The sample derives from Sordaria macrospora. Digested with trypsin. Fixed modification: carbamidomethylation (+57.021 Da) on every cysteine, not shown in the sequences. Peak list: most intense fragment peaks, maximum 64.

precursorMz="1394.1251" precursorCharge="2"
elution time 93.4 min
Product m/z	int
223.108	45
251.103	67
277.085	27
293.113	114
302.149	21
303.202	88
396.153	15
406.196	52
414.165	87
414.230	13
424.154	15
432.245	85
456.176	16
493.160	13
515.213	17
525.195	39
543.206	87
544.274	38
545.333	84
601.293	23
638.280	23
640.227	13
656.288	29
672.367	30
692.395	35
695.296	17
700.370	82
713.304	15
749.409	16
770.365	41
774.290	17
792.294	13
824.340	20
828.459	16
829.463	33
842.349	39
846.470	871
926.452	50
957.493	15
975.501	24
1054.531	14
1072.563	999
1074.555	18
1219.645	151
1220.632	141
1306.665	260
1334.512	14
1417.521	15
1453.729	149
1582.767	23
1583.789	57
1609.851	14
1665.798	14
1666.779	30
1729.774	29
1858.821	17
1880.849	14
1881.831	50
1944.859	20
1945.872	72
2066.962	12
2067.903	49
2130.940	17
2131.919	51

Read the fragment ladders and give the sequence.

The precursor has m/z 1394.1251 and charge 2+, which gives a neutral mass of 2786.236 Da.

Stepping through the y ions from the C-terminus, beginning from water plus a proton (19.018):
y ion 303.202: +284.184 = maybe K + R; order not shown
y ion 432.245: +129.043 = E
y ion 545.333: +113.088 = L/I
y ion 692.395: +147.062 = F
y ion 749.409: +57.014 = G
y ion 846.470: +97.061 = P
y ion 975.501: +129.031 = E
y ion 1072.563: +97.062 = P
y ion 1219.645: +147.082 = F
y ion 1306.665: +87.020 = S
y ion 1453.729: +147.064 = F
y ion 1582.767: +129.038 = E
y ion 1945.872: +363.105 = residues not identified by this step
y ion 2131.919: +186.047 = maybe A + D, or E + G; order not shown
Going from the last y ion to the whole peptide (MH+): 655.32 = residues not identified by this step

Starting from a proton (1.007), the b series reads from the N-terminus:
b2 251.103: +250.096 = maybe S + Y; order not shown
b3 414.165: +163.062 = Y
b4 543.206: +129.041 = E
b5 656.288: +113.082 = L/I
b6 713.304: +57.016 = G
b7 842.349: +129.045 = E
b ion 1334.512: +492.163 = residues not identified by this step

Together the steps give [gap 250.096]YELGE[gap 363.105]EFSFPEPGFLE[gap 284.184], with each open stretch written as its mass. I and L are not distinguished.

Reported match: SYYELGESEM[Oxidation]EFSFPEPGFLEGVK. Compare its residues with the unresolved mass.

250.096: SY, 250.095 by calculation
363.105: SEM[Oxidation], 363.110 by calculation
284.184: GVK, 284.185 by calculation
Its calculated mass is 2786.231 Da, and the precursor gives 2786.236.

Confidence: confident, 99%
Fragment assignments:
223.108: a2
251.103: b2
277.085: int(EM[Oxidation])
293.113: int(YE)
302.149: int(PGF)
303.202: y3
396.153: b3-H2O
406.196: int(YEL)
414.165: b3
414.230: y4-H2O
424.154: int(M[Oxidation]EF)
432.245: y4
456.176: int(YYE)
493.160: int(ESEM[Oxidation])
515.213: a4
525.195: b4-H2O
543.206: b4
544.274: int(PGFLE)
545.333: y5
601.293: int(PGFLEG)
638.280: b5-H2O
656.288: b5
692.395: y6
695.296: b6-H2O
713.304: b6
749.409: y7
824.340: b7-H2O
828.459: y8-H2O
842.349: b7
846.470: y8
957.493: y9-H2O
975.501: y9
1072.563: y10
1219.645: y11
1306.665: y12
1334.512: b11
1453.729: y13
1582.767: y14
1858.821: y16
1945.872: y17
2131.919: y19